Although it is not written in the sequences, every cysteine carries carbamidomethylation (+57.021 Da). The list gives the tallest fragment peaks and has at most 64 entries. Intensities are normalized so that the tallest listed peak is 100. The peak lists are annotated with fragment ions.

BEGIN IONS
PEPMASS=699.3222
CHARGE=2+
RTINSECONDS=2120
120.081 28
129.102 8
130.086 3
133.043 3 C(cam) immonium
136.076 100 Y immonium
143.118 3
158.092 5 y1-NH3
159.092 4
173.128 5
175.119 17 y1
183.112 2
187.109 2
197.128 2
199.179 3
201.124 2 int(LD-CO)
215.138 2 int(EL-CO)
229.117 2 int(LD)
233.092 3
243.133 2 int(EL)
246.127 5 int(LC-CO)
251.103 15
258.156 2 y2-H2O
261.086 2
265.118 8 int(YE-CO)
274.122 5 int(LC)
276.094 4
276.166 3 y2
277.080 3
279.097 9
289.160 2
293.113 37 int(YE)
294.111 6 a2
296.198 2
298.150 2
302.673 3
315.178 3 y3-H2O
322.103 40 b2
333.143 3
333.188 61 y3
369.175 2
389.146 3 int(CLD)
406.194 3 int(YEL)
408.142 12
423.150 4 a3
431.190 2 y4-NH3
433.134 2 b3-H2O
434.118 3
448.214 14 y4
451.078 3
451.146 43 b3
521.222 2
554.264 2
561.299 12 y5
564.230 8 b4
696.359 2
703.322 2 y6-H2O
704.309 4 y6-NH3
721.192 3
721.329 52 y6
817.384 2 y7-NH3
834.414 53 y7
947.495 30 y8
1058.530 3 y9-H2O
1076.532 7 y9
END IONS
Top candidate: (+43.01)-DYELLCLDGTR
How sure: probable
Chemical formula: C58H92N16O22S
Calculated monoisotopic mass: 1396.6293 Da
Cleavages seen: 9 of 10
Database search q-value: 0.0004
Protein match: Serotransferrin (TF, P02787)
Residues: 577-587
Species: Homo sapiens
Precursor neutral mass: 1396.630 Da

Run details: The sample was prepared from Homo sapiens. Conditions of this sample: material: serum; clinical group: HLA-conferred type 1 diabetes risk; time: time of delivery. Protein digestion was performed with trypsin. Spectra from Q Exactive HF, fragmentation method HCD.